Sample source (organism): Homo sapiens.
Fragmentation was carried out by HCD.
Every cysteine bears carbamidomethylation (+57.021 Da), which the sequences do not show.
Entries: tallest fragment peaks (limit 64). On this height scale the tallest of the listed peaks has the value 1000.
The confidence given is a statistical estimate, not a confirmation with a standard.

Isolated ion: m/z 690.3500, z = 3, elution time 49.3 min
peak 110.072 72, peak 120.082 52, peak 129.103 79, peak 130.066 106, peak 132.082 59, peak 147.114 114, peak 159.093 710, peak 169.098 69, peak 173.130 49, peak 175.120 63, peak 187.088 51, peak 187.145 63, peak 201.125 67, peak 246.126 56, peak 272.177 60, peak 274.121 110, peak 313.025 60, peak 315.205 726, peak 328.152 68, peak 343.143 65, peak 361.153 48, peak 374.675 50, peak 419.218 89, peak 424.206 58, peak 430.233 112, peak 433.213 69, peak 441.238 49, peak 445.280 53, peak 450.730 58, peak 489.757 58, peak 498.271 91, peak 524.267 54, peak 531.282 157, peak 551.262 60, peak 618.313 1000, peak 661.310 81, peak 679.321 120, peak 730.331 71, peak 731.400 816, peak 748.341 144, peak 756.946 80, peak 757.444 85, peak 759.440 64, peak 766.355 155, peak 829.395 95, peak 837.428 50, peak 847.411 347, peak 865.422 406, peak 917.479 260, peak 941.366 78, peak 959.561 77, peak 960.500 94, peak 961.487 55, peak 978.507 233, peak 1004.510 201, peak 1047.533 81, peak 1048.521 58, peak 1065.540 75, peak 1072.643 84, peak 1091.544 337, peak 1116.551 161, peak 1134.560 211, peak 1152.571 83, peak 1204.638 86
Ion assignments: {"y1": 147.114, "y3": 315.205, "y4": 430.233, "y5": 531.282, "y6": 618.313, "y7": 731.400, "y8": 917.479, "y9": 1004.510, "y10": 1091.544, "y11": 1204.638, "b5": 551.262, "b6": 679.321, "b7": 766.355, "b8": 865.422, "b8++": 433.213, "b9": 978.507, "b9++": 489.757, "b10": 1065.540, "b11": 1152.571, "y1-H2O": 129.103, "y2-NH3": 201.125, "y8-NH3++": 450.730, "b6-H2O": 661.310, "b7-H2O": 748.341, "b7-H2O++": 374.675, "b8-H2O": 847.411, "b8-H2O++": 424.206, "b9-H2O": 960.500, "b9-NH3": 961.487, "b10-H2O": 1047.533, "b10-NH3": 1048.521, "b10-H2O++": 524.267, "b11-H2O": 1134.560, "a8": 837.428, "internal PA": 169.098, "internal SW-CO": 246.126, "internal SW": 274.121, "internal SSW-H2O": 343.143, "internal SSW": 361.153, "immonium H": 110.072, "immonium W": 159.093}
Plausible peptides:
1) QAN[Deamidated]VHQSVISSWLSTDPAK | tentative, 60%
2) Q[Deamidated]ANVHQSVISSWLSTDPAK | doubtful, 35%
Protein's organism: Homo sapiens
Neutral mass: 2068.028 Da